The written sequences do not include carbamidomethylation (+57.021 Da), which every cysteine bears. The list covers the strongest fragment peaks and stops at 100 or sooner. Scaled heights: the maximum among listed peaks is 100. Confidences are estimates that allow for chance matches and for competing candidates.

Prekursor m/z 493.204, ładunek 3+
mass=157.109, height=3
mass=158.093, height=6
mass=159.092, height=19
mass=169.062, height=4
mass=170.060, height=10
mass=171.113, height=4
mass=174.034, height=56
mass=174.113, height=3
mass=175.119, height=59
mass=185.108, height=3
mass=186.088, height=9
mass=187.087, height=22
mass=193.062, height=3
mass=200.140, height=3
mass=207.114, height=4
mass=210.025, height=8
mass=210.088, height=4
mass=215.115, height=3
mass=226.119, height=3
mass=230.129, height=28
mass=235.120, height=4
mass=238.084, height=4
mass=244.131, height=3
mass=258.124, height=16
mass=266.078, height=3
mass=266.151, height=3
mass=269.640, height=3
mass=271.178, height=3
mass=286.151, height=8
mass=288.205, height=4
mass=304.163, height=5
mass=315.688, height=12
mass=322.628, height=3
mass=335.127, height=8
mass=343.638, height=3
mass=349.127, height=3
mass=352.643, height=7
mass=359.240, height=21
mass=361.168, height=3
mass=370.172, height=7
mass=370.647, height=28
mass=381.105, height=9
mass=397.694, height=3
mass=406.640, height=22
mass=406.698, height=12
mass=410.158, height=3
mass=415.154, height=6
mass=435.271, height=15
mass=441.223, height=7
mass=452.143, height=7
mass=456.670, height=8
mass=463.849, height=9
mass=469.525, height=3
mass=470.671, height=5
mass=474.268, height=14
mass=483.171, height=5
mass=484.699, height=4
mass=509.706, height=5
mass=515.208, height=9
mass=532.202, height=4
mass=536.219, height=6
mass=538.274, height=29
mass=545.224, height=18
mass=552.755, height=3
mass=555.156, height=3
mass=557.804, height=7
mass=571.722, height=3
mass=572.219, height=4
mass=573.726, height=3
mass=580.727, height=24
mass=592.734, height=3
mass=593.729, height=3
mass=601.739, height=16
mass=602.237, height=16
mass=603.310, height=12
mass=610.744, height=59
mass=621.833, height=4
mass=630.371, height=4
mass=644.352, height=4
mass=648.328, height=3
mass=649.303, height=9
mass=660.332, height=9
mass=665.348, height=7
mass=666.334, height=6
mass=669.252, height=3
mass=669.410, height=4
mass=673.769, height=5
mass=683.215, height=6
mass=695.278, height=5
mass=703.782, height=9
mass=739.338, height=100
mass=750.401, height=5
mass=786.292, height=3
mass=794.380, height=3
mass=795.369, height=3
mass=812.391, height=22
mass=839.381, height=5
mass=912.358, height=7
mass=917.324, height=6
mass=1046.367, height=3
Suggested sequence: AWMAAQDQPHER, carrying a calcium ion in place of two protons (+37.947 Da) at an undetermined site
Confidence: 0.90
Alternatives: none close
Peak identities:
y(1)-H2O	157.109
y(1)-NH3	158.093
imm(W)	159.092
y(1)	175.119
a(2)	230.129
b(2)	258.124
y(4)^2	269.640
y(2)-H2O	286.151
y(2)	304.163
a(3)	361.168
y(6)^2	410.158
y(3)	441.223
y(11)^3	469.525
y(8)^2	509.706
y(9)-H2O^2	536.219
y(4)	538.274
y(9)^2	545.224
y(10)-H2O^2	601.739
y(10)-NH3^2	602.237
y(10)^2	610.744
y(5)-H2O	648.328
y(5)-NH3	649.303
y(5)	666.334
y(11)-NH3^2	695.278
y(11)^2	703.782

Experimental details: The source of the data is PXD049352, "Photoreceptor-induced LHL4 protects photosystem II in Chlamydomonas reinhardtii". The biological source of the sample is Chlamydomonas reinhardtii. Digest: trypsin. The peptides were measured on Orbitrap Exploris 480.